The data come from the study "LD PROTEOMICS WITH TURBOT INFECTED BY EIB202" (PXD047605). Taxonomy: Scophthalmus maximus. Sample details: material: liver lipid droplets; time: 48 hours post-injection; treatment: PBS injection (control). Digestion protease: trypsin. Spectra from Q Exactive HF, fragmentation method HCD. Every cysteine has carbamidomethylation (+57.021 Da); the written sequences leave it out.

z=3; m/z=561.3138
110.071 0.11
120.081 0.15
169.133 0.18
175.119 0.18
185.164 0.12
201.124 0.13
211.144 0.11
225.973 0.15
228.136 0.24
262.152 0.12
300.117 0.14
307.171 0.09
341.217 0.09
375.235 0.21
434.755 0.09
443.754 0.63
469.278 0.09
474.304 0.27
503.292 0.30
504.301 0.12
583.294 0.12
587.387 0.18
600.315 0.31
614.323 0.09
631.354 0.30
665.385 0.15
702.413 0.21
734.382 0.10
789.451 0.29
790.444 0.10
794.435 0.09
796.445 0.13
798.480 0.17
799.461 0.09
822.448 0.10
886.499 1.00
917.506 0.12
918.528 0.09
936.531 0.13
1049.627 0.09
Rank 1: LNLQMPVPSDIVISR
Match probability: 99%
Runners-up: none
Mods: none | Molecular formula: C74H128N20O22S | Calculated monoisotopic mass: 1680.9233 Da | Precursor mass error: -2.2 ppm | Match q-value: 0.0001 | Measured neutral mass: 1680.920 Da
Peaks accounted for: 175.12: y1; 201.12: int IS; 228.14: b2; 262.15: y2; 300.12: int PSD; 341.22: b3; 375.24: y3; 434.76: y8-H2O++; 443.75: y8++; 469.28: b4; 474.30: y4; 583.29: b5-NH3; 587.39: y5; 600.32: b5; 702.41: y6; 789.45: y7; 796.45: b7; 886.50: y8